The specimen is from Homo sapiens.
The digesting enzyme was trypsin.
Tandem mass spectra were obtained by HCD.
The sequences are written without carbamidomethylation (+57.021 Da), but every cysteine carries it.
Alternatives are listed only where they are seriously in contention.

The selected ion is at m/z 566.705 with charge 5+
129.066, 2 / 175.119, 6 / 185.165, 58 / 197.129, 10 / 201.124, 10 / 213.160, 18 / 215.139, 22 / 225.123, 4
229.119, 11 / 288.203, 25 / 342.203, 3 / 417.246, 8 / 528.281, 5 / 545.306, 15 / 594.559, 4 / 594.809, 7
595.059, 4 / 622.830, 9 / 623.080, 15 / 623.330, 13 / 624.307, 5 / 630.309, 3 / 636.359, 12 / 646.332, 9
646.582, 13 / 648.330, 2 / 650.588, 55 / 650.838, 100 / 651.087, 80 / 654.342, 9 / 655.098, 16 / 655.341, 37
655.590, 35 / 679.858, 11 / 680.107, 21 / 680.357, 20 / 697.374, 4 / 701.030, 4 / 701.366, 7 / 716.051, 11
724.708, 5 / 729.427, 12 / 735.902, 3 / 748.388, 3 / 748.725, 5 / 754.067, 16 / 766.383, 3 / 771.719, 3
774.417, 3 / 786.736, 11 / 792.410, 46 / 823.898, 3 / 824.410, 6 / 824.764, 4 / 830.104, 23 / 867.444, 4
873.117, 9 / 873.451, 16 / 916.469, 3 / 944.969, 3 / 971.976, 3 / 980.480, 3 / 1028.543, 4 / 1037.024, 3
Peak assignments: y1 175.119, y2 288.203, y3 417.246, y4 545.306, y6 729.427, y11++ 636.359, y13++ 774.417, y16+++ 654.342, y18+++ 716.051, y19+++ 754.067, y20+++ 792.410, y21+++ 830.104, y22+++ 873.117, b2 213.160, b3 342.203, b18+++ 701.030, b19+++ 724.708, y4-NH3 528.281, a2 185.165, b18+++ isotope 701.366, y22+++ isotope 873.451
Best hit: LVEIDNGKQREFESRLADALQELR
Conf.: confident
Not ruled out: nothing close
Modifications: none
Formula: C121H201N37O41
Theoretical neutral mass: 2828.4781 Da
Share of listed intensity explained: 35%
Protein: Prelamin-A/C (LMNA, P02545)
Protein positions: 226-249
Organism: Homo sapiens
Measured neutral mass: 2828.489 Da
Residues whose order the peaks leave open: L1-V2, G7-K8, Q9-E11, F12-E13, S14-D18